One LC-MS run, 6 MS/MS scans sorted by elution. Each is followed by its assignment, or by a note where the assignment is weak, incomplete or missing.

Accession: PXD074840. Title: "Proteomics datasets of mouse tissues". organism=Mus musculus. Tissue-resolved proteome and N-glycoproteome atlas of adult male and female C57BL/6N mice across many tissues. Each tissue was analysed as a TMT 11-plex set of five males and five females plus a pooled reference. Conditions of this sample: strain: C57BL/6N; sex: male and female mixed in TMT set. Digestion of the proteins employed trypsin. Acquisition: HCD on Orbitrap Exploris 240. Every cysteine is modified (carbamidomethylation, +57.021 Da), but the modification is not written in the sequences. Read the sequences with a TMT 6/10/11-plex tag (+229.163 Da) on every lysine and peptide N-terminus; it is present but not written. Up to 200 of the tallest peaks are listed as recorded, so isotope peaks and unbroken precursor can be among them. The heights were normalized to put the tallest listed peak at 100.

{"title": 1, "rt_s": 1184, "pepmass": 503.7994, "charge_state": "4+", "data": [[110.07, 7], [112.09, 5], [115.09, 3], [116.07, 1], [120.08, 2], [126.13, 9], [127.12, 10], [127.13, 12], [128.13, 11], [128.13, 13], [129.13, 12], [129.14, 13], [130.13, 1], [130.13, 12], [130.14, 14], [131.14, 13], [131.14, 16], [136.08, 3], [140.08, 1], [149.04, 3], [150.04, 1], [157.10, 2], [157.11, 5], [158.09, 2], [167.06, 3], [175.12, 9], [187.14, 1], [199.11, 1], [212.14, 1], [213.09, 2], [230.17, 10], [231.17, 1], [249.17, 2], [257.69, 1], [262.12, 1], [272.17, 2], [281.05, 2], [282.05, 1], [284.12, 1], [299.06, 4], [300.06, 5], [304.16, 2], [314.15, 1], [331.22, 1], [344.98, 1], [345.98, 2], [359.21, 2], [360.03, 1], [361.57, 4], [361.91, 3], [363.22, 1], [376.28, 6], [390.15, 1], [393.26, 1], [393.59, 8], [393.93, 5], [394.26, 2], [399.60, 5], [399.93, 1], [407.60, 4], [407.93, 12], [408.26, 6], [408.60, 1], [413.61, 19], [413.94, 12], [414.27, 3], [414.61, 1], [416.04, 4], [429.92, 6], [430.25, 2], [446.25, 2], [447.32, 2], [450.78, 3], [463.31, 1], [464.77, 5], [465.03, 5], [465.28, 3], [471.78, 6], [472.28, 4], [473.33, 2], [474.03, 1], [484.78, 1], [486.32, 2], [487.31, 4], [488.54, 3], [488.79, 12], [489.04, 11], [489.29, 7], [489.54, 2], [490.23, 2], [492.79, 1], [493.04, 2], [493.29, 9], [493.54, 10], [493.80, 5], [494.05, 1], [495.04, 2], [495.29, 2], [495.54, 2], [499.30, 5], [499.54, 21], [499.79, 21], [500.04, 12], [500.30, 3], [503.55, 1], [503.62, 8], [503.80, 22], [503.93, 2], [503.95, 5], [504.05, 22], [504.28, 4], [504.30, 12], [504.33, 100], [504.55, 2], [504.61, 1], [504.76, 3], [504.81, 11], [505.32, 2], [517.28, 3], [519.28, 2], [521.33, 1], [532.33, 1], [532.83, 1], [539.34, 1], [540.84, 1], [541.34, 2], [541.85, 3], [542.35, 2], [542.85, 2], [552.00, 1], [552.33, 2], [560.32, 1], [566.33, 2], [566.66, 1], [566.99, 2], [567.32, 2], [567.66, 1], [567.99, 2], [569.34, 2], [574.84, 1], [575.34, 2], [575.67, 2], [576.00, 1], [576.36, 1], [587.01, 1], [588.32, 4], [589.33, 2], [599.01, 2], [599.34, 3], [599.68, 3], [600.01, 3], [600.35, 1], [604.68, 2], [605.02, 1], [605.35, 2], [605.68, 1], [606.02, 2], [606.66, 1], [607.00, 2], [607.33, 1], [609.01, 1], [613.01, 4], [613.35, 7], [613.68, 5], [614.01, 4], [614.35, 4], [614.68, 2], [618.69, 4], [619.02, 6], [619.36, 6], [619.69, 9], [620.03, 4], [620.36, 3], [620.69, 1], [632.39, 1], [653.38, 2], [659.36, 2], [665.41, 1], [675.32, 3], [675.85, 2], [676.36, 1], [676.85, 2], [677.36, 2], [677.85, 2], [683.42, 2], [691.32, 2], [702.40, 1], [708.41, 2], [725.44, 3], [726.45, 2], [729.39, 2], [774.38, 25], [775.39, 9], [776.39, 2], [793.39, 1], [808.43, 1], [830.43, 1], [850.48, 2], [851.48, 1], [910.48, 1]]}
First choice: ESAAADKRPTVRPR, probability 99%
Modifications: only the fixed ones | Formula: C80[13C]8H152N26[15N]2O25 | Precursor error: -0.4 ppm | Order not fixed by the main ion series: P9-R12
Assigned peaks: 175.12 y1; 272.17 y2; 725.44 y6; 363.22 y6(2+); 413.61 y8(3+); 552.00 y13(3+); 359.21 b1; 446.25 b2; 517.28 b3; 588.32 b4; 659.36 b5; 774.38 b6; 566.33 b7(2+); 429.92 b8(3+); 157.11 y1-H2O; 158.09 y1-NH3; 708.41 y6-NH3; 331.22 a1; 499.54 prec-NH3(4+); 503.80 prec(4+); 726.45 int(DKRP); 112.09 imm(R-NH3); 230.17 intact tag; 126.13 reporter; 127.12 reporter; 127.13 reporter; 128.13 reporter; 128.13 reporter; 129.13 reporter; 129.14 reporter; 130.13 reporter; 130.13 reporter; 130.14 reporter; 131.14 reporter; 131.14 reporter; 231.17 intact tag isotope; 413.94 y8(3+) isotope; 414.27 y8(3+) 2nd isotope; 414.61 y8(3+) 3rd isotope; 430.25 b8(3+) isotope; 499.79 prec-NH3(4+) isotope; 500.04 prec-NH3(4+) 2nd isotope; 500.30 prec-NH3(4+) 3rd isotope; 504.05 prec(4+) isotope; 504.30 prec(4+) 2nd isotope; 504.55 prec(4+) 3rd isotope; 552.33 y13(3+) isotope; 775.39 b6 isotope; 776.39 b6 2nd isotope

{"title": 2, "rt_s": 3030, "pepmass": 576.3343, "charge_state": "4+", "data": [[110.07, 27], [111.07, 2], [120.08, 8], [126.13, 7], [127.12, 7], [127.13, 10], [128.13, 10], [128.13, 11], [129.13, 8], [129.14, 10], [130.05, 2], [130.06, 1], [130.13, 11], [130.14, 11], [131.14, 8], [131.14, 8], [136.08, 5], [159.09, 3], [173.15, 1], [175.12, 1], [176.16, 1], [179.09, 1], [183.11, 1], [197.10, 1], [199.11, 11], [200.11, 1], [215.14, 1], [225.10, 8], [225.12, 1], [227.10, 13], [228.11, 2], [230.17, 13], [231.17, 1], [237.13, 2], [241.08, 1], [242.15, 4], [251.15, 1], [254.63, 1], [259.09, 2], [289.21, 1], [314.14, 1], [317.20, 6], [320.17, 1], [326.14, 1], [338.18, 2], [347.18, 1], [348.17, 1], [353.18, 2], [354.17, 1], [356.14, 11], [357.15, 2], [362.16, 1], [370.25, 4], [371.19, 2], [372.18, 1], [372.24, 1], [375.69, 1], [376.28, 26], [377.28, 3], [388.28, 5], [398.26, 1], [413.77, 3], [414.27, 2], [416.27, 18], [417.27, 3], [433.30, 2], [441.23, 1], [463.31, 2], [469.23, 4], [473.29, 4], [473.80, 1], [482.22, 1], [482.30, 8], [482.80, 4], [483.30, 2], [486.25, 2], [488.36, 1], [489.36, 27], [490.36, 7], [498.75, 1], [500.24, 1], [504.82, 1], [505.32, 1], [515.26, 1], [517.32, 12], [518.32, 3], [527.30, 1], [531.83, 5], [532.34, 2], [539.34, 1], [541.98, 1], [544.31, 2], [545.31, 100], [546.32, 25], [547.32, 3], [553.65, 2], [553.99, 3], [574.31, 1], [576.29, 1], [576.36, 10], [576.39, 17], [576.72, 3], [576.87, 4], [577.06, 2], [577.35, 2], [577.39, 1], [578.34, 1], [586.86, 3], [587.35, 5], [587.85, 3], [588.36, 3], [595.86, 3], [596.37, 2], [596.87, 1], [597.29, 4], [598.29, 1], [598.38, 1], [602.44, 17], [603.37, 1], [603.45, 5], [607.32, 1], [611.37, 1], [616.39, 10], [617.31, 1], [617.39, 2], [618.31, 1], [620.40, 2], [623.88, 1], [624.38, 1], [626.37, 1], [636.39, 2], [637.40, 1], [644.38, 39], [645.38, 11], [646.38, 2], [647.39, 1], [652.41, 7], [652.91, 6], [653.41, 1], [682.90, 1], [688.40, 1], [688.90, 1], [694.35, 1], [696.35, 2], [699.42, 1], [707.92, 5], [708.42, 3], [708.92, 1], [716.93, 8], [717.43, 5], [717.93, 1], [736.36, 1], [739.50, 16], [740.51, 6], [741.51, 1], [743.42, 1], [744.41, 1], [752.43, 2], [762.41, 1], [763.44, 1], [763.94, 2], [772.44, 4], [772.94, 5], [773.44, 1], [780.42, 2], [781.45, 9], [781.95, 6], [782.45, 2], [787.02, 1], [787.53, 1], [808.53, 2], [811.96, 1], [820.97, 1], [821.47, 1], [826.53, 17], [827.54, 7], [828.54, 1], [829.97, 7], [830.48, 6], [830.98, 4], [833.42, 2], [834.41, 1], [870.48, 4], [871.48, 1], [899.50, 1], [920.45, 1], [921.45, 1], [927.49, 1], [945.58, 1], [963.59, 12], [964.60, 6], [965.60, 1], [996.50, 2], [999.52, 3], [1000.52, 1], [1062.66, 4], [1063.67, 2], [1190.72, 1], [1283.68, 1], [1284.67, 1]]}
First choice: SVEVPEELQVHSHLLK, probability 99%
Modifications: only the fixed ones | Formula: C98[13C]8H174N24[15N]2O30 | Precursor error: -0.8 ppm | Order not fixed by the main ion series: none
Assigned peaks: 376.28 y1; 489.36 y2; 602.44 y3; 739.50 y4; 370.25 y4(2+); 826.53 y5; 413.77 y5(2+); 963.59 y6; 482.30 y6(2+); 1062.66 y7; 531.83 y7(2+); 1190.72 y8; 595.86 y8(2+); 652.41 y9(2+); 716.93 y10(2+); 781.45 y11(2+); 829.97 y12(2+); 553.65 y12(3+); 317.20 b1; 416.27 b2; 545.31 b3; 644.38 b4; 870.48 b6; 999.52 b7; 808.53 y5-H2O; 945.58 y6-H2O; 473.29 y6-H2O(2+); 586.86 y8-H2O(2+); 587.35 y8-NH3(2+); 707.92 y10-H2O(2+); 772.44 y11-H2O(2+); 820.97 y12-H2O(2+); 398.26 b2-H2O; 527.30 b3-H2O; 626.37 b4-H2O; 289.21 a1; 388.28 a2; 517.32 a3; 616.39 a4; 197.10 int(HS-CO); 199.11 int(PE-CO); 225.10 int(HS); 227.10 int(PE); 237.13 int(VH); 241.08 int(EE-H2O); 242.15 int(LQ); 251.15 int(HL); 259.09 int(EE); 320.17 int(SHL-H2O); 338.18 int(SHL); 353.18 int(ELQ-H2O); 354.17 int(EEL-H2O); 356.14 int(PEE); 362.16 int(HSH); 371.19 int(ELQ); 372.18 int(EEL); 469.23 int(PEEL); 500.24 int(EELQ); 597.29 int(PEELQ); 696.35 int(PEELQV); 110.07 imm(H); 230.17 intact tag; 126.13 reporter; 127.12 reporter; 127.13 reporter; 128.13 reporter; 128.13 reporter; 129.13 reporter; 129.14 reporter; 130.13 reporter; 130.14 reporter; 131.14 reporter; 131.14 reporter; 111.07 imm(H) isotope; 200.11 int(PE-CO) isotope; 228.11 int(PE) isotope; 231.17 intact tag isotope; 357.15 int(PEE) isotope; 377.28 y1 isotope; 414.27 y5(2+) isotope; 417.27 b2 isotope; 473.80 y6-H2O(2+) isotope; 482.80 y6(2+) isotope; 483.30 y6(2+) 2nd isotope; 490.36 y2 isotope; 518.32 a3 isotope; 532.34 y7(2+) isotope; 546.32 b3 isotope; 547.32 b3 2nd isotope; 553.99 y12(3+) isotope; 587.85 y8-NH3(2+) isotope; 588.36 y8-NH3(2+) 2nd isotope; 596.37 y8(2+) isotope; 596.87 y8(2+) 2nd isotope; 598.29 int(PEELQ) isotope; 603.45 y3 isotope; 617.39 a4 isotope; 645.38 b4 isotope; 646.38 b4 2nd isotope; 647.39 b4 3rd isotope; 652.91 y9(2+) isotope; 653.41 y9(2+) 2nd isotope; 708.42 y10-H2O(2+) isotope; 708.92 y10-H2O(2+) 2nd isotope; 717.43 y10(2+) isotope; 717.93 y10(2+) 2nd isotope; 740.51 y4 isotope; 741.51 y4 2nd isotope; 772.94 y11-H2O(2+) isotope; 773.44 y11-H2O(2+) 2nd isotope; 781.95 y11(2+) isotope; 782.45 y11(2+) 2nd isotope; 821.47 y12-H2O(2+) isotope; 827.54 y5 isotope; 828.54 y5 2nd isotope; 830.48 y12(2+) isotope; 830.98 y12(2+) 2nd isotope; 871.48 b6 isotope; 964.60 y6 isotope; 965.60 y6 2nd isotope; 1000.52 b7 isotope; 1063.67 y7 isotope

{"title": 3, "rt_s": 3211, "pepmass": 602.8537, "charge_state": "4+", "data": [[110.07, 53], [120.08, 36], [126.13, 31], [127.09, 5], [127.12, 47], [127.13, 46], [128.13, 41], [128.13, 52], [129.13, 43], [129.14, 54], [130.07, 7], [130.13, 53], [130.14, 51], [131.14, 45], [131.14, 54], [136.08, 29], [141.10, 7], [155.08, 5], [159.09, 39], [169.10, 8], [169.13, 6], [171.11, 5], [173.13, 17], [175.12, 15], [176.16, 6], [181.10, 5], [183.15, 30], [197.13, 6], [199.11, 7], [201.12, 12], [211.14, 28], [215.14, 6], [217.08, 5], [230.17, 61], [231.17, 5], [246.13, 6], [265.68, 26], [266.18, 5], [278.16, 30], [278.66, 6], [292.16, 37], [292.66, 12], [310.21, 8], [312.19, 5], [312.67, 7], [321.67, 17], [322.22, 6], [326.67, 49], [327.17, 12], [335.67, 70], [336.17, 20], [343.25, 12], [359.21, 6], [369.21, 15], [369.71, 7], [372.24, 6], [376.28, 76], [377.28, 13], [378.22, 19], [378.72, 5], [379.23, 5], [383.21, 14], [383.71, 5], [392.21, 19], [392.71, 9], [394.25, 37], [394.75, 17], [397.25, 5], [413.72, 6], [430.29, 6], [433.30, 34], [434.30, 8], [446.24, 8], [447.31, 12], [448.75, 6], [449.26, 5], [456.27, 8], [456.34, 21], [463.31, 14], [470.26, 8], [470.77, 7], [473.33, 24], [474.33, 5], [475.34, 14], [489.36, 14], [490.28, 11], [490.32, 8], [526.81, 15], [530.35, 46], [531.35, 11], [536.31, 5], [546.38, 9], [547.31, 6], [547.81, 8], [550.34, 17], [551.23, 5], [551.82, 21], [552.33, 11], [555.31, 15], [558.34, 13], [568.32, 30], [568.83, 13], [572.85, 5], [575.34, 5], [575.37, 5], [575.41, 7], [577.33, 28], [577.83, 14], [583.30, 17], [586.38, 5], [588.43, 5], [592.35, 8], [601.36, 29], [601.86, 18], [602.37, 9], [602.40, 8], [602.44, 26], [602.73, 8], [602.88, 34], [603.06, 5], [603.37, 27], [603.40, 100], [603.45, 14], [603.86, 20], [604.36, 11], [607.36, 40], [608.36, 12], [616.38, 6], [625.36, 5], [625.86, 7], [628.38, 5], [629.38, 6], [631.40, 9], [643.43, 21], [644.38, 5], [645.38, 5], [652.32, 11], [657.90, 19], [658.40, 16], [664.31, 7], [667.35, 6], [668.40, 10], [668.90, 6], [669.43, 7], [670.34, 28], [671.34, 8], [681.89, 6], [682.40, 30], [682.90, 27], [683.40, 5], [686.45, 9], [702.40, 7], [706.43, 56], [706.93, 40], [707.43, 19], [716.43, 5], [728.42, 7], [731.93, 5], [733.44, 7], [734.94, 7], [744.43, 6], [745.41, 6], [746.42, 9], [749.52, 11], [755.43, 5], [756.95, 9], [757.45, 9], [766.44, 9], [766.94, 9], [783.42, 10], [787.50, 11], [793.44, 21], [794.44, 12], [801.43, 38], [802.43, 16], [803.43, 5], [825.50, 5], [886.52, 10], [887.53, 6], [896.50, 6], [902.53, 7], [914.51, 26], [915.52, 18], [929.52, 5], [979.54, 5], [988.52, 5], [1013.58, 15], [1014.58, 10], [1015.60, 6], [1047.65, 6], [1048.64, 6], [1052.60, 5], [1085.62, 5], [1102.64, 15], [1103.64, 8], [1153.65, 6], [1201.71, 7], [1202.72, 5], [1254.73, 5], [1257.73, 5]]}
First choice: RESHSILTPLVSLDTPGK, probability 99%
Modifications: only the fixed ones | Formula: C101[13C]8H184N26[15N]2O32 | Precursor error: +0.7 ppm | Order not fixed by the main ion series: R1-S5, S12-L13
Assigned peaks: 376.28 y1; 433.30 y2; 530.35 y3; 265.68 y3(2+); 631.40 y4; 746.42 y5; 413.72 b5(2+); 470.26 b6(2+); 1052.60 b7; 526.81 b7(2+); 1153.65 b8; 577.33 b8(2+); 625.86 b9(2+); 682.40 b10(2+); 731.93 b11(2+); 728.42 y5-H2O; 568.32 b8-H2O(2+); 766.44 b12-H2O(2+); 979.54 b16-H2O(2+); 310.21 int(PLV); 312.19 int(LTP); 397.25 int(PLVS); 625.36 int(PLVSLD); 110.07 imm(H); 230.17 intact tag; 126.13 reporter; 127.12 reporter; 127.13 reporter; 128.13 reporter; 128.13 reporter; 129.13 reporter; 129.14 reporter; 130.13 reporter; 130.14 reporter; 131.14 reporter; 131.14 reporter; 231.17 intact tag isotope; 266.18 y3(2+) isotope; 377.28 y1 isotope; 434.30 y2 isotope; 470.77 b6(2+) isotope; 531.35 y3 isotope; 568.83 b8-H2O(2+) isotope; 577.83 b8(2+) isotope; 682.90 b10(2+) isotope; 683.40 b10(2+) 2nd isotope; 766.94 b12-H2O(2+) isotope
Likely interfering peptide: SIQADGLVWGSSK, 3+, precursor 602.68. Ions: 430.29 b2; 463.31 y2; 550.34 y3; 558.34 b3; 607.36 y4; 629.38 b4; 793.44 y5; 801.43 b6; 914.51 b7; 1013.58 b8

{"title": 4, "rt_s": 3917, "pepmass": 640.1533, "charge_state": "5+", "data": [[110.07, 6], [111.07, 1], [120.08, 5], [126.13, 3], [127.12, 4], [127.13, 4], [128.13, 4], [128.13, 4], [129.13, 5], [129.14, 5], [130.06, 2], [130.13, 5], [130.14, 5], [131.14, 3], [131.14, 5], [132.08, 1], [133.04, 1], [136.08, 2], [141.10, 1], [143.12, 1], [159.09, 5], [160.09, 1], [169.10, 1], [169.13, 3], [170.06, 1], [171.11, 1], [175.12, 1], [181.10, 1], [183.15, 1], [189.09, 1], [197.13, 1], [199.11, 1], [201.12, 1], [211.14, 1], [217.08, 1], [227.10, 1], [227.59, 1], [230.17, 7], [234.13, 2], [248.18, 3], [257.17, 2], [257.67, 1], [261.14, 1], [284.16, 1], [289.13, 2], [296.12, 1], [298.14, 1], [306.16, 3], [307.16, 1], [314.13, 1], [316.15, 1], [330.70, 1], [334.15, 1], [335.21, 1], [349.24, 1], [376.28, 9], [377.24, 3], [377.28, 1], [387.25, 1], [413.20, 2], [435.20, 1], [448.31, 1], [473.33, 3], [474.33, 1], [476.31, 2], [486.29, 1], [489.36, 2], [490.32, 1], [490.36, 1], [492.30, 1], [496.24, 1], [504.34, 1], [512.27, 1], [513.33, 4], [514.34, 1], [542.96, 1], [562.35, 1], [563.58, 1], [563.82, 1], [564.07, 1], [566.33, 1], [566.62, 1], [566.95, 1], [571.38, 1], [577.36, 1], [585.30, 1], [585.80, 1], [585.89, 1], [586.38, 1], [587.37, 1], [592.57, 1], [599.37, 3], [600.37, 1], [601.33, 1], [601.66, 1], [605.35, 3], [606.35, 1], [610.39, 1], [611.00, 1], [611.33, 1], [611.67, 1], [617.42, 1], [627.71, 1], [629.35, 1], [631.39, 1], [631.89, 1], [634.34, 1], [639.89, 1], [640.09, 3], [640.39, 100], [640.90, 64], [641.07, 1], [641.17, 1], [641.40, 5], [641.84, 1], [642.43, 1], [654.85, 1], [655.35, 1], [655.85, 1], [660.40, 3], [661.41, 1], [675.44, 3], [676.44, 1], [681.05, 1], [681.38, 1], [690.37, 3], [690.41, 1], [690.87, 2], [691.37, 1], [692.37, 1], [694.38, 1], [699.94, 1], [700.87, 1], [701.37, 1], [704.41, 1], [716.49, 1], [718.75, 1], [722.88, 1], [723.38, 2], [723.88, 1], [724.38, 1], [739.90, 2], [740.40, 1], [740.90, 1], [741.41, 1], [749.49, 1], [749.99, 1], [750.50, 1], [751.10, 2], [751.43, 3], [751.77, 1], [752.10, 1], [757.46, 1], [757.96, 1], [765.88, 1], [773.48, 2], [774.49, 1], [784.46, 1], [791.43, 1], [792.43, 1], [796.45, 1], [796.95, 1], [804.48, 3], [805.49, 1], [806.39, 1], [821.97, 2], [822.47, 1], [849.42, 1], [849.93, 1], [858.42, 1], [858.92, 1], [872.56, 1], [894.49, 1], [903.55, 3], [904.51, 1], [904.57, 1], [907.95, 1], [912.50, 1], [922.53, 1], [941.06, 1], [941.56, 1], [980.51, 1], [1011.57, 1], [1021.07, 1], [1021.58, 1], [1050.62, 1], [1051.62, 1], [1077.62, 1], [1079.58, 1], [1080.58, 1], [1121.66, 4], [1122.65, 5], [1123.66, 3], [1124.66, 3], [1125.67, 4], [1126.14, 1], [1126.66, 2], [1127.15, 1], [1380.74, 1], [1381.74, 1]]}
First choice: WFTPVSEVPLCGHATLASAAVLFHK, probability 60% or another sequence or form, probability 40%
Assigned peaks: 376.28 y1; 513.33 y2; 257.17 y2(2+); 660.40 y3; 330.70 y3(2+); 773.48 y4; 387.25 y4(2+); 872.56 y5; 1011.57 y17(2+); 284.16 int(PVS); 298.14 int(VSE-H2O); 316.15 int(VSE); 413.20 int(PVSE); 512.27 int(PVSEV); 110.07 imm(H); 120.08 imm(F); 133.04 imm(C(cam)); 159.09 imm(W); 230.17 intact tag; 126.13 reporter; 127.12 reporter; 127.13 reporter; 128.13 reporter; 128.13 reporter; 129.13 reporter; 129.14 reporter; 130.13 reporter; 130.14 reporter; 131.14 reporter; 131.14 reporter; 111.07 imm(H) isotope; 160.09 imm(W) isotope; 257.67 y2(2+) isotope; 377.28 y1 isotope; 514.34 y2 isotope; 661.41 y3 isotope; 774.49 y4 isotope

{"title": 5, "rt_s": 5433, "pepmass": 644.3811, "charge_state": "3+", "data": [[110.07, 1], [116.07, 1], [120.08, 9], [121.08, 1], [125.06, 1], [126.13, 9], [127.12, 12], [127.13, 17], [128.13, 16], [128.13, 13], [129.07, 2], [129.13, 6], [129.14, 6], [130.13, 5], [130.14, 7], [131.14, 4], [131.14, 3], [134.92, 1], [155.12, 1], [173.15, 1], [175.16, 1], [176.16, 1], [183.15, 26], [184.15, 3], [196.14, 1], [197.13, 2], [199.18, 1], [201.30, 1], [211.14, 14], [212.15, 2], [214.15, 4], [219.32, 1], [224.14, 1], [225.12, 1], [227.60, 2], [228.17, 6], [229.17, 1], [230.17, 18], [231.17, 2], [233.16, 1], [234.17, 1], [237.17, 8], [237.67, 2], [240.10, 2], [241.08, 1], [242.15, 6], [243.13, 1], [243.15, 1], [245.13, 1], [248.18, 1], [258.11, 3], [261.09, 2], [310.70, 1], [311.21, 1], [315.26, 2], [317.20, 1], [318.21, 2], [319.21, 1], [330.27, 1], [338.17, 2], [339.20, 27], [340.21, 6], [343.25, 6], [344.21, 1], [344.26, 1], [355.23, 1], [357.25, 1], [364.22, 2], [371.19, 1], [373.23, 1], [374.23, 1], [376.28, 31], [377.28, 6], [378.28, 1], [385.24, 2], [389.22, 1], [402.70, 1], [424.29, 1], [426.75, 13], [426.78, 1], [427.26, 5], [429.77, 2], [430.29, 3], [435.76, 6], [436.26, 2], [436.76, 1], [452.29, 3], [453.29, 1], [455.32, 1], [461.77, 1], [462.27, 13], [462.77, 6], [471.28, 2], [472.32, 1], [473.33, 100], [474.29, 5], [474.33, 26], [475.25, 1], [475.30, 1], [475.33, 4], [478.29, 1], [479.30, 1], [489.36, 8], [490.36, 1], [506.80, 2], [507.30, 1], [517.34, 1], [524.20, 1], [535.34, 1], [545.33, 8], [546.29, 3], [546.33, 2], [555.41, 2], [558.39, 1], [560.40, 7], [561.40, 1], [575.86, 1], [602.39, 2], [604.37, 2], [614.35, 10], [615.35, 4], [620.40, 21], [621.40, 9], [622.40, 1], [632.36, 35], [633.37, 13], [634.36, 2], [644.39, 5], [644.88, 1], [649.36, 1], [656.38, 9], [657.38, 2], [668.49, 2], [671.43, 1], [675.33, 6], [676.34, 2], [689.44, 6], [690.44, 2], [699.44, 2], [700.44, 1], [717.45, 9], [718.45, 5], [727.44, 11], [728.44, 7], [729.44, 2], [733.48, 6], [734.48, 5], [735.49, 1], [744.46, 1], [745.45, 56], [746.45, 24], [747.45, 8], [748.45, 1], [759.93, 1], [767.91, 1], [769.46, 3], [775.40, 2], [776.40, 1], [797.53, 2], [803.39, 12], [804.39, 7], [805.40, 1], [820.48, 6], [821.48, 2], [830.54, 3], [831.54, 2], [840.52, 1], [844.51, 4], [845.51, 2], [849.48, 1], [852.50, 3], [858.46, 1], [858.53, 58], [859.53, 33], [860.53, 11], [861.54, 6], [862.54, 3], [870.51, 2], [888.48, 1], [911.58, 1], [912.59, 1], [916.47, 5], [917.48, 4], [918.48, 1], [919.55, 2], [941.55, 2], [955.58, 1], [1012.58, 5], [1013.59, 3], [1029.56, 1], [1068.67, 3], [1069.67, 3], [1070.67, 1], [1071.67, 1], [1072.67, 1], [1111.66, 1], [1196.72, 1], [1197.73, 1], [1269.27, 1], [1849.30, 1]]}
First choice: SLPEITAAVMEALK, probability 90%
Modifications: only the fixed ones | Formula: C81[13C]8H153N17[15N]2O25S | Precursor error: -0.0 ppm | Order not fixed by the main ion series: P3-E4
Assigned peaks: 376.28 y1; 489.36 y2; 560.40 y3; 689.44 y4; 820.48 y5; 919.55 y6; 317.20 b1; 430.29 b2; 656.38 b4; 769.46 b5; 870.51 b6; 941.55 b7; 1012.58 b8; 1111.66 b9; 671.43 y4-H2O; 852.50 b6-H2O; 230.17 intact tag; 126.13 reporter; 127.12 reporter; 127.13 reporter; 128.13 reporter; 128.13 reporter; 129.13 reporter; 129.14 reporter; 130.13 reporter; 130.14 reporter; 131.14 reporter; 131.14 reporter; 231.17 intact tag isotope; 377.28 y1 isotope; 378.28 y1 2nd isotope; 490.36 y2 isotope; 561.40 y3 isotope; 657.38 b4 isotope; 690.44 y4 isotope; 821.48 y5 isotope; 1013.59 b8 isotope
Likely interfering peptide: LMASLLPIQLFPK, 3+, precursor 643.74. Ions: 473.33 y2; 474.29 b2; 545.33 b3; 620.40 y3; 632.36 b4; 733.48 y4; 745.45 b5; 858.53 b6; 861.54 y5; 955.58 b7; 1068.67 b8; 1071.67 y7; 1196.72 b9

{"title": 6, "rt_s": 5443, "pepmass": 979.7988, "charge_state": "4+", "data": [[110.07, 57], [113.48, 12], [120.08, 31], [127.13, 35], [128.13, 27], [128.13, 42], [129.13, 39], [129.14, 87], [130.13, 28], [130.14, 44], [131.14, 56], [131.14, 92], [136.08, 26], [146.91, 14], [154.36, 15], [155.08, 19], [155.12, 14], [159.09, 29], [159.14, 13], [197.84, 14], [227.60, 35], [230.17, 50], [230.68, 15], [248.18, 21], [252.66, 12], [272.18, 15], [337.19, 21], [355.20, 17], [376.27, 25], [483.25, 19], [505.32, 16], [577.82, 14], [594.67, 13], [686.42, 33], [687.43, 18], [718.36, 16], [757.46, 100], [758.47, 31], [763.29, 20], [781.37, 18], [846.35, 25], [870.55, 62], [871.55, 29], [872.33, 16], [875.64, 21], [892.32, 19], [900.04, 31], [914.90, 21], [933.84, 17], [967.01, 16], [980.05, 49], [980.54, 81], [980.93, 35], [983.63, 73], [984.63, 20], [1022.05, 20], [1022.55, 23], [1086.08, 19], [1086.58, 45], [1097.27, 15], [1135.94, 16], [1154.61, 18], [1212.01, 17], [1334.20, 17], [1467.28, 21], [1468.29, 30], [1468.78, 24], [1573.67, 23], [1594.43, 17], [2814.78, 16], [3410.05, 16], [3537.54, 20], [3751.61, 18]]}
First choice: ETLLALLPGLSISAHQNYAEWLQEFKEK, probability 90%
Modifications: only the fixed ones | Formula: C173[13C]12H290N39[15N]3O50 | Precursor error: -2.4 ppm | Order not fixed by the main ion series: E1-L4, P8-A14, N17-K26
Assigned peaks: 376.27 y1; 505.32 y2; 1022.05 y12(2+); 1086.08 y13(2+); 1154.61 y14(2+); 1467.28 y21(2+); 686.42 b4; 757.46 b5; 870.55 b6; 983.63 b7; 355.20 int(PGLS); 110.07 imm(H); 120.08 imm(F); 136.08 imm(Y); 159.09 imm(W); 230.17 intact tag; 127.13 reporter; 128.13 reporter; 128.13 reporter; 129.13 reporter; 129.14 reporter; 130.13 reporter; 130.14 reporter; 131.14 reporter; 131.14 reporter; 687.43 b4 isotope; 758.47 b5 isotope; 871.55 b6 isotope; 984.63 b7 isotope; 1022.55 y12(2+) isotope; 1086.58 y13(2+) isotope